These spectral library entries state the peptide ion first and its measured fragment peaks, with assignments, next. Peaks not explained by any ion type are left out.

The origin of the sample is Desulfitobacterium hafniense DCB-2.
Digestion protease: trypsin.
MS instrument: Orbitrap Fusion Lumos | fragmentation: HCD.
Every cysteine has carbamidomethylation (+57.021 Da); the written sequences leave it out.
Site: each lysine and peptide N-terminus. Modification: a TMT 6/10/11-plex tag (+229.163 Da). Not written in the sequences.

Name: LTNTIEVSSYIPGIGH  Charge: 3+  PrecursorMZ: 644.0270
102.056 | 5% "immonium E"; 110.072 | 9% "immonium H"; 136.077 | 29% "immonium Y"; 155.083 | 11% "internal PG"; 156.078 | 39% "y1"; 213.100 | 34% "y2"; 325.190 | 8% "internal PGIG"; 326.185 | 10% "y3"; 383.207 | 11% "y4"; 444.306 | 13% "b2";
480.260 | 100% "y5"; 558.351 | 26% "b3"; 631.404 | 19% "a4"; 641.385 | 13% "b4-H2O"; 659.399 | 83% "b4"; 772.484 | 33% "b5"; 901.527 | 56% "b6"
Chance of being right: 0.99

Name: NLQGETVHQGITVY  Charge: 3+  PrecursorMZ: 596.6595
110.072 | 76% "immonium H"; 136.077 | 78% "immonium Y"; 182.083 | 82% "y1"; 230.172 | 59% "intact tag"; 281.152 | 11% "y2"; 323.149 | 10% "internal HQG"; 338.186 | 6% "internal TVH"; 344.216 | 27% "b1"; 429.306 | 9% "a2"; 457.302 | 26% "b2";
554.806 | 33% "b8²⁺"; 585.361 | 27% "b3"; 618.836 | 38% "b9²⁺"; 638.341 | 6% "b10-H2O²⁺"; 638.837 | 11% "b10-NH3²⁺"; 642.383 | 14% "b4"; 647.347 | 58% "b10²⁺"; 647.848 | 71% "b10²⁺ M+1"; 703.889 | 8% "b11²⁺"; 704.390 | 13% "b11²⁺ M+1";
743.432 | 8% "a5"; 745.408 | 24% "b12-H2O²⁺"; 771.426 | 42% "b5"; 844.479 | 10% "a6"; 854.462 | 19% "b6-H2O"; 872.474 | 80% "b6"; 943.548 | 19% "a7"; 953.533 | 22% "b7-H2O"; 971.543 | 100% "b7"; 1108.602 | 15% "b8";
1109.606 | 16% "b8 M+1"
Chance of being right: 0.99

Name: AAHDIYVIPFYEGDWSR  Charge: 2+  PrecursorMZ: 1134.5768
110.072 | 8% "immonium H"; 175.120 | 16% "y1"; 230.172 | 100% "intact tag"; 273.214 | 13% "a1"; 301.210 | 23% "b1"; 324.133 | 12% "internal AHD"; 372.248 | 31% "b2"; 448.234 | 34% "y3"; 620.283 | 11% "y5"; 624.336 | 70% "b4";
737.421 | 29% "b5"; 900.486 | 24% "b6"; 999.557 | 18% "b7"; 1156.513 | 19% "y9"; 1269.599 | 13% "y10"
Chance of being right: 0.99

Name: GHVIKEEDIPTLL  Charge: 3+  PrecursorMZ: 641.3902
110.072 | 1% "immonium H"; 132.103 | 4% "y1"; 171.114 | 7% "internal PT-CO"; 181.098 | 12% "internal PT-H2O"; 187.145 | 3% "internal TL-CO"; 197.130 | 2% "internal TL-H2O"; 199.109 | 8% "internal PT"; 212.631 | 1% "b2²⁺"; 215.141 | 4% "internal TL"; 230.172 | 13% "intact tag";
245.188 | 8% "y2"; 262.165 | 2% "b3²⁺"; 287.194 | 4% "b1"; 294.183 | 5% "internal IPT-H2O"; 312.194 | 2% "internal IPT"; 318.708 | 1% "b4²⁺"; 396.259 | 3% "a2"; 424.254 | 14% "b2"; 443.289 | 3% "y4"; 495.328 | 4% "a3";
497.338 | 5% "b5²⁺"; 523.323 | 11% "b3"; 561.860 | 6% "b6²⁺"; 626.382 | 5% "b7²⁺"; 636.407 | 3% "b4"; 674.890 | 3% "b8-H2O²⁺"; 675.392 | 3% "b8-H2O²⁺ M+1"; 683.895 | 100% "b8²⁺"; 731.383 | 7% "internal KEED"; 740.438 | 14% "b9²⁺";
740.939 | 16% "b9²⁺ M+1"; 788.965 | 3% "b10²⁺"; 789.465 | 4% "b10²⁺ M+1"; 830.484 | 9% "b11-H2O²⁺"; 839.490 | 2% "b11²⁺"; 839.988 | 3% "b11²⁺ M+1"; 840.490 | 5% "b11²⁺ M+2"; 1366.781 | 1% "b8"; 1367.788 | 2% "b8 M+1"
Chance of being right: 0.99

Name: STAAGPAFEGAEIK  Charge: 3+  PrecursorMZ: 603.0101
102.056 | 4% "immonium E"; 120.082 | 44% "immonium F"; 141.104 | 2% "internal PA-CO"; 155.083 | 2% "internal GP"; 169.062 | 1% "internal EG-H2O"; 169.099 | 3% "internal PA"; 173.094 | 1% "internal TA"; 187.073 | 2% "internal EG"; 201.089 | 3% "internal AE"; 226.121 | 3% "internal AGP";
230.172 | 16% "intact tag"; 249.126 | 5% "internal FE-CO"; 258.111 | 4% "internal EGA"; 277.121 | 10% "internal FE"; 316.169 | 1% "internal PAF"; 317.206 | 3% "b1"; 334.143 | 7% "internal FEG"; 359.253 | 1% "y1-NH3"; 376.280 | 60% "y1"; 387.155 | 1% "internal EGAE";
390.259 | 1% "a2"; 418.254 | 6% "b2"; 445.213 | 1% "internal PAFE"; 461.297 | 4% "a3"; 471.282 | 2% "b3-H2O"; 489.292 | 19% "b3"; 489.365 | 41% "y2"; 532.335 | 3% "a4"; 560.330 | 24% "b4"; 589.357 | 2% "a5";
599.341 | 1% "b5-H2O"; 600.398 | 6% "y3-H2O"; 617.352 | 100% "b5"; 618.409 | 24% "y3"; 689.447 | 10% "y4"; 714.406 | 5% "b6"; 728.458 | 2% "y5-H2O"; 729.446 | 1% "y5-NH3"; 746.469 | 35% "y5"; 757.448 | 20% "a7";
785.443 | 70% "b7"; 857.502 | 4% "y6-H2O"; 875.512 | 9% "y6"; 904.518 | 4% "a8"; 932.513 | 7% "b8"; 1022.582 | 3% "y7"; 1061.557 | 3% "b9"; 1118.579 | 2% "b10"
Chance of being right: 0.99